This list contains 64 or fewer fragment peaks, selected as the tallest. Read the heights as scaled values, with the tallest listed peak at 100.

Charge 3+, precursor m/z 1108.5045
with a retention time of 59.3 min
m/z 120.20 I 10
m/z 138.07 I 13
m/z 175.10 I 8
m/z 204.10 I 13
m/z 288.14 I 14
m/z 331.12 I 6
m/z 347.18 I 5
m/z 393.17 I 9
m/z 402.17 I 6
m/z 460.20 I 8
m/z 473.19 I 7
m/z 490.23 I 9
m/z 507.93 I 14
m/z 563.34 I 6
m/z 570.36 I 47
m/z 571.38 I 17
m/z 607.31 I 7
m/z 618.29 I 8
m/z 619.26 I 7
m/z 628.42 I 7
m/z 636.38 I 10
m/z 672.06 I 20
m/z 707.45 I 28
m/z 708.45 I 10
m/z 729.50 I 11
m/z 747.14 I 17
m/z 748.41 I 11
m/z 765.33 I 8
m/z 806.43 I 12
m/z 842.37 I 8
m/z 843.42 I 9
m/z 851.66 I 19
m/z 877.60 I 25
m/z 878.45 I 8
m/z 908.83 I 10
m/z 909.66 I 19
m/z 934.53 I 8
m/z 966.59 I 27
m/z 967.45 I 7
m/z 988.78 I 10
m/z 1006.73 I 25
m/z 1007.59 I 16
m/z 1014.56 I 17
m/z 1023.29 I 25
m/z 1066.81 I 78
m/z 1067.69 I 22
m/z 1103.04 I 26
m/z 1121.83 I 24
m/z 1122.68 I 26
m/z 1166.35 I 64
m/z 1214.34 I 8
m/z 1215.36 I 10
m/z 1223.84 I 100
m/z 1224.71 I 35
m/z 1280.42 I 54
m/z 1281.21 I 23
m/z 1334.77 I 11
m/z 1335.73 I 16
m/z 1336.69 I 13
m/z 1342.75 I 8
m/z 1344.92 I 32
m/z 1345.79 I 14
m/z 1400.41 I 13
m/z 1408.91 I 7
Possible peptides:
#1 GTFSDQELDAQSLDDEDDSLQHAVHPALNR: confident, 99%
Modified residues: none
Intensity explained: 64%
Order not fixed by the main ion series: G1-S4, A10-Q11, E16-D17, L20-Q21, L28-N29
Peaks accounted for: immonium F (120.20), y1 (175.10), b3-18 (288.14), b4 (393.17), y3 (402.17), y4 (473.19), b5-18 (490.23), y9^2 (507.93), y5 (570.36), y5 13C (571.38), b6-18 (618.29), y11^2 (628.42), b6 (636.38), y12^2 (672.06), y6 (707.45), y6 13C (708.45), y13^2 (729.50), b7-17 or y20-18^3 (748.41), b7 (765.33), y7 (806.43), y15^2 (851.66), y8 (877.60), y16^2 (908.83), y17^2 (966.59), y9 (1014.56), y18^2 (1023.29), y19^2 (1066.81), y21^2 (1166.35), y22^2 (1223.84), y23^2 (1280.42), y24-18^2 (1335.73), y12 (1342.75), y24^2 (1344.92), y25^2 (1408.91)

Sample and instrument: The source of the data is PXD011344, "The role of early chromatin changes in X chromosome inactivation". Sample origin: Mus musculus. Sample conditions: strain: TX1072 female embryonic stem cell line or derived clone; material: embryonic stem cell nuclear extract; extract: anti-FLAG immunoprecipitation, on-bead digest. Digestion: trypsin. Fragmentation by HCD; spectra measured on Orbitrap Fusion. Fragments were measured at unit resolution, so match them within 0.5 m/z.